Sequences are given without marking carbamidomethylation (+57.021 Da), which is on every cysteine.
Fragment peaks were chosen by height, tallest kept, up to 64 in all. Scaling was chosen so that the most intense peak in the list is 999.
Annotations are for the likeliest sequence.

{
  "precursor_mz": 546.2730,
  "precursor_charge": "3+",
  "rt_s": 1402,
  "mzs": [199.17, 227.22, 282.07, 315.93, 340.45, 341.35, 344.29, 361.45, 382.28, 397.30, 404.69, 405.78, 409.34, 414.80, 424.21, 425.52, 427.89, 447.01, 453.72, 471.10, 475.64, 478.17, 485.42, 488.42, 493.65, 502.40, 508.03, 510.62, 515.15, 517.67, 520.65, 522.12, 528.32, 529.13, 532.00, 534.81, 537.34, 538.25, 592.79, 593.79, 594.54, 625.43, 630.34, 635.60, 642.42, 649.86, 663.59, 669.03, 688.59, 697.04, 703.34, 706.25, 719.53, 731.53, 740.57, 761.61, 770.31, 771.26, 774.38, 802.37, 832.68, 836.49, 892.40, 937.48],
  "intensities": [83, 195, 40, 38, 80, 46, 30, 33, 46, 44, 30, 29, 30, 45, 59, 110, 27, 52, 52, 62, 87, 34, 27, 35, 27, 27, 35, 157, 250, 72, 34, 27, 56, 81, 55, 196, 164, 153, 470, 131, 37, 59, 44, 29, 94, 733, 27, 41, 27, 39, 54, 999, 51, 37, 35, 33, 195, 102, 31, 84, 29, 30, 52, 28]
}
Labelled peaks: 731.53: y6+, 515.15: y8++ +HC, 706.25: y12++, 227.22: b2+ +PE, 340.45: b3+ +L, 510.62: b5+ +IG, 199.17: a2+, 425.52: a4+
First choice: PELIGVHCTHGFNR (prob. 99%)
Modifications: only the fixed ones
Formula: C71H109N23O20S
Monoisotopic mass: 1635.7940 Da
Error: +1.9 ppm
Matched intensity: 31%
Organism: Homo sapiens
Precursor neutral mass: 1635.797 Da
Cleavage: one end was not made by the enzyme
Order taken from the database: P1-E2, I4-G5, H7-C8, T9-R14

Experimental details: Source species: Homo sapiens. Experimental condition: treatment: bait BirA-cytoplasmic capping enzyme fusion. Digestion protease: trypsin. Tandem mass spectra were obtained on LTQ Orbitrap Elite. The fragment scans are low resolution (about ±0.5 m/z).